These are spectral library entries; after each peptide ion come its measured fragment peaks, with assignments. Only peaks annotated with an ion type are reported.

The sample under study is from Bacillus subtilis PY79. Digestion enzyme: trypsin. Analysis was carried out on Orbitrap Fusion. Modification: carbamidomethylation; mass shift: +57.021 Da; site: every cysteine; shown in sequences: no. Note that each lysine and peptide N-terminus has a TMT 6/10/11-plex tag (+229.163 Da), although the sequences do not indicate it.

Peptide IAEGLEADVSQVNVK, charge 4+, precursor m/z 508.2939
(101.071 3) [imm(Q)]
(102.055 10) [imm(E)]
(169.097 3) [int VS-H2O]
(187.108 8) [int VS]
(215.103 3) [int DV]
(228.135 4) [int QV]
(230.171 18) [whole tag]
(298.104 6) [int EAD-H2O]
(315.167 3) [int VSQ]
(315.260 6) [a1]
(316.115 5) [int EAD]
(343.255 11) [b1]
(376.277 61) [y1]
(414.293 13) [b2]
(475.346 25) [y2]
(515.341 4) [a3]
(543.336 26) [b3]
(572.363 12) [y3-NH3]
(582.347 4) [b4-H2O]
(589.389 47) [y3]
(600.357 100) [b4]
(671.431 5) [y4-NH3]
(685.447 13) [a5]
(688.458 18) [y4]
(695.432 3) [b5-H2O]
(713.442 42) [b5]
(799.492 3) [y5-NH3]
(842.485 18) [b6]
(886.524 3) [y6-NH3]
(903.549 8) [y6]
(913.521 4) [b7]
(1010.538 4) [b8-H2O]
(1028.548 26) [b8]
Match confidence: confident

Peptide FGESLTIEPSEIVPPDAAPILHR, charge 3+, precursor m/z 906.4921
(110.072 6) [imm(H)]
(120.081 3) [imm(F)]
(167.082 8) [int PS-H2O]
(175.120 10) [y1]
(185.093 7) [int PS]
(213.088 5) [int PD]
(215.140 3) [int LT]
(217.083 3) [int ES]
(230.171 17) [whole tag]
(284.125 7) [int PDA]
(295.153 4) [y2-NH3]
(296.125 16) [int EPS-H2O]
(310.141 4) [int PPD]
(314.136 13) [int EPS]
(355.163 4) [int PDAA]
(377.240 4) [b1]
(381.178 4) [int PPDA]
(425.264 3) [y3]
(427.221 4) [int IEPS]
(452.216 10) [int PPDAA]
(495.282 5) [y9 2+]
(563.305 12) [b3]
(618.375 5) [y5-NH3]
(632.327 3) [b4-H2O]
(635.401 23) [y5]
(650.337 21) [b4]
(706.439 6) [y6]
(735.426 8) [a5]
(745.411 3) [b5-H2O]
(763.422 23) [b5]
(777.476 39) [y7]
(836.474 5) [a6]
(846.459 31) [b6-H2O]
(864.470 55) [b6]
(875.476 3) [y8-NH3]
(892.503 18) [y8]
(949.558 6) [a7]
(959.544 17) [b7-H2O]
(977.554 26) [b7]
(989.556 27) [y9]
(1069.582 8) [y10-NH3]
(1078.599 8) [a8]
(1086.608 100) [y10]
(1106.596 69) [b8]
(1185.678 8) [y11]
(1419.723 8) [b11]
Match confidence: confident

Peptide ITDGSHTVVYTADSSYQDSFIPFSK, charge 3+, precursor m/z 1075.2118
(110.071 11) [imm(H)]
(120.081 3) [imm(F)]
(136.075 8) [imm(Y)]
(230.170 21) [whole tag]
(244.093 2) [int QD]
(265.119 2) [int YT]
(313.115 1) [int QDS-H2O]
(315.260 3) [a1]
(331.125 2) [int QDS]
(343.254 3) [b1]
(376.276 12) [y1]
(444.302 2) [b2]
(463.309 22) [y2]
(559.330 19) [b3]
(610.377 10) [y3]
(616.353 6) [b4]
(675.388 6) [a5]
(685.373 4) [b5-H2O]
(689.420 3) [y4-H2O]
(702.375 2) [b11 2+]
(703.384 27) [b5]
(707.431 100) [y4]
(812.448 16) [a6]
(820.516 10) [y5]
(822.433 5) [b6-H2O]
(840.443 38) [b6]
(913.493 10) [a7]
(923.479 64) [b7-H2O]
(941.489 62) [b7]
(967.582 3) [y6]
(1012.561 9) [a8]
(1022.547 37) [b8-H2O]
(1040.560 31) [b8]
(1054.618 4) [y7]
(1111.635 3) [a9]
(1139.628 38) [b9]
(1169.644 3) [y8]
(1385.730 5) [b11-H2O]
(1589.802 4) [b13]
Match confidence: confident

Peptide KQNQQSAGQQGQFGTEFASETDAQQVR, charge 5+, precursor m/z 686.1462
(101.071 3) [imm(Q)]
(120.081 8) [imm(F)]
(175.119 4) [y1]
(186.088 3) [int GQ]
(230.171 6) [whole tag]
(402.247 2) [y3]
(530.307 4) [y4]
(587.431 5) [b1]
(601.344 11) [y5]
(613.855 2) [b7-NH3 2+]
(715.489 5) [b2]
(716.372 7) [y6]
(801.538 3) [a3]
(817.419 8) [y7]
(829.533 13) [b3]
(929.598 17) [a4]
(946.461 3) [y8]
(957.591 26) [b4]
(1033.493 6) [y9]
(1057.655 23) [a5]
(1068.625 4) [b5-NH3]
(1085.650 57) [b5]
(1104.530 3) [y10]
(1154.671 30) [b6-H2O]
(1172.687 100) [b6]
(1225.709 28) [b7-H2O]
(1300.741 15) [b8]
(1400.805 5) [a9]
(1428.797 15) [b9]
(1539.840 2) [b10-NH3]
(1556.867 10) [b10]
(1613.880 6) [b11]
(1713.941 2) [a12]
(1724.913 3) [b12-NH3]
(1741.939 7) [b12]
Match confidence: confident

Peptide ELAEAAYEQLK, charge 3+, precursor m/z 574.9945
(101.071 5) [imm(Q)]
(102.055 9) [imm(E)]
(136.076 67) [imm(Y)]
(230.171 47) [whole tag]
(265.119 7) [int YE-CO]
(293.114 7) [int YE]
(359.214 12) [b1]
(376.277 100) [y1]
(444.304 3) [a2]
(472.299 17) [b2]
(489.362 56) [y2]
(543.336 21) [b3]
(599.409 10) [y3-H2O]
(600.395 16) [y3-NH3]
(617.421 29) [y3]
(644.384 7) [a4]
(672.379 77) [b4]
(715.422 5) [a5]
(728.453 7) [y4-H2O]
(729.443 4) [y4-NH3]
(743.417 97) [b5]
(746.464 18) [y4]
(786.459 6) [a6]
(814.454 91) [b6]
(909.529 5) [y5]
(949.522 4) [a7]
(977.517 12) [b7]
(1106.558 8) [b8]
Match confidence: confident